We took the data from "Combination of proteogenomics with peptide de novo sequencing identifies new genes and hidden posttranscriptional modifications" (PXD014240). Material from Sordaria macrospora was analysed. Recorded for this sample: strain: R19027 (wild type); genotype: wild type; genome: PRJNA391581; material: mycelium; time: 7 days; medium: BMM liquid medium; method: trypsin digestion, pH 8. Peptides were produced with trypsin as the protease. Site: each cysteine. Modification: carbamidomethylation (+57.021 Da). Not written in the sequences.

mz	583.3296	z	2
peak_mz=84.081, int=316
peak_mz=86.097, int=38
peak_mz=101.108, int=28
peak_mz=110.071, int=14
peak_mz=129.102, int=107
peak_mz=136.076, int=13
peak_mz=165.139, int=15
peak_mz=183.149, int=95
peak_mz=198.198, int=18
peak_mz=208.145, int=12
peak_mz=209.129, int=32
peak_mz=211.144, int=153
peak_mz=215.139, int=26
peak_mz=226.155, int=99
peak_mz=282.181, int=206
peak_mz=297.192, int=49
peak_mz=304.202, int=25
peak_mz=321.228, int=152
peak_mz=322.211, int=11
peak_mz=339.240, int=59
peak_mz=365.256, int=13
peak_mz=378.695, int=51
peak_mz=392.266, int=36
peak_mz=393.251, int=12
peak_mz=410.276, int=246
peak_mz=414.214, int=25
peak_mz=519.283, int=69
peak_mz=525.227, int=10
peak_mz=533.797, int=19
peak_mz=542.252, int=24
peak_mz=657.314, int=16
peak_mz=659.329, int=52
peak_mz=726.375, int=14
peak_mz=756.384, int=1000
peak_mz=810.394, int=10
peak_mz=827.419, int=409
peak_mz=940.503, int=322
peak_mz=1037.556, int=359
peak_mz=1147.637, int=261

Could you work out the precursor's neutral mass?
That works out to 1164.645 Da: (m/z − 1.00728) × 2.

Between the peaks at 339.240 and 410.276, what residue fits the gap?
Between the peaks lies a gap of 71.036, matching alanine (A), for which the residue mass is 71.037.

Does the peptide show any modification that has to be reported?
No modification to report.

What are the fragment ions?
215.139: y2, 659.329: y6, 756.384: y7, 378.695: y7^2, 827.419: y8, 414.214: y8^2, 940.503: y9, 1037.556: y10, 519.283: y10^2, 226.155: b2, 339.240: b3, 410.276: b4, 810.394: y8-17, 208.145: b2-18, 209.129: b2-17, 321.228: b3-18, 322.211: b3-17, 392.266: b4-18, 393.251: b4-17, 101.108: a1, 183.149: PL-28 internal, 211.144: PL internal, 282.181: PLA internal, 542.252: PGCAR internal, 84.081: imm K-17, 86.097: imm L/I

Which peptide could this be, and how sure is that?
KPLAPGCARPV
Conf.: 99%

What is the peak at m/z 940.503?
The ion y9 accounts for m/z 940.503: the last 9 residues (LAPGCARPV), charge 1+.

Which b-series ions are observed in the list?
b2, b3 and b4.